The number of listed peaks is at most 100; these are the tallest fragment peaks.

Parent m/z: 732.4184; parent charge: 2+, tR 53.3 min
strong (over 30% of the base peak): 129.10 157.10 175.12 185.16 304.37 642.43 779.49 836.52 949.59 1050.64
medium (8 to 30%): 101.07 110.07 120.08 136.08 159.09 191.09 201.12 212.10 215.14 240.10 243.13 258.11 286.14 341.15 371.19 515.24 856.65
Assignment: (carb)-IEQTIGHGLAILR
Estimated confidence: possible
Not ruled out: (carb)-IEQTLGHGLAILR (possible)
Fragment matches for the first candidate: 101.07: immonium Q; 110.07: immonium H; 129.10: a1; 157.10: b1; 175.12: y1; 215.14: internal TI; 240.10: internal EQ-H2O; 258.11: internal EQ; 286.14: b2; 515.24: b4; 642.43: y6; 779.49: y7; 836.52: y8; 949.59: y9; 1050.64: y10

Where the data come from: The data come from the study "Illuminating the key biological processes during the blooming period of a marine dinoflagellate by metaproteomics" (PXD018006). The sample originates from Prorocentrum donghaiense. Recorded for this sample: material: cells (field phytoplankton); setting: coastal sea, dinoflagellate bloom area; extract: tryptic peptides, high-pH reversed-phase fraction. The enzyme used for digestion was trypsin. Instrument = Q Exactive HF; fragmentation = HCD.